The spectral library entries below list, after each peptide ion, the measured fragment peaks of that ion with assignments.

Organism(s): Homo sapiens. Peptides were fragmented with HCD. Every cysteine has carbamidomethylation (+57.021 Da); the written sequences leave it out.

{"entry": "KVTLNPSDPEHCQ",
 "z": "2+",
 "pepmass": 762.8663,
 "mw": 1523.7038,
 "x": [110.07, 129.10, 183.15, 187.14, 215.14, 228.17, 257.58, 289.09, 298.10, 307.11, 329.18, 364.16, 374.14, 376.14, 424.29, 425.28, 435.96, 442.30, 444.17, 485.19, 511.32, 539.32, 610.31, 670.26, 675.83, 676.33, 685.44, 689.83, 690.32, 754.34, 812.26, 855.46, 872.33, 969.37, 1081.55, 1083.41, 1196.49, 1218.62, 1297.54, 1422.16],
 "rel_int": [30, 100, 10, 9, 7, 18, 5, 9, 6, 47, 6, 7, 7, 8, 9, 8, 5, 19, 43, 7, 9, 33, 7, 78, 6, 6, 28, 7, 16, 9, 7, 47, 7, 62, 10, 23, 7, 8, 19, 6],
 "annotation": ["imm(H)", "", "", "TL-CO internal", "TL internal", "b2+", "", "y2-H2O+", "", "y2+", "TLN internal", "PEH internal", "", "", "b4-H2O+", "b4-NH3+", "", "b4+", "y3+", "y8++", "", "b5-NH3+", "", "y5+", "", "", "", "b12++", "", "precursor-NH3++", "", "b8+", "y7+", "y8+", "b10+", "y9+", "y10+", "b11+", "y11+", ""]}
How sure: 0.99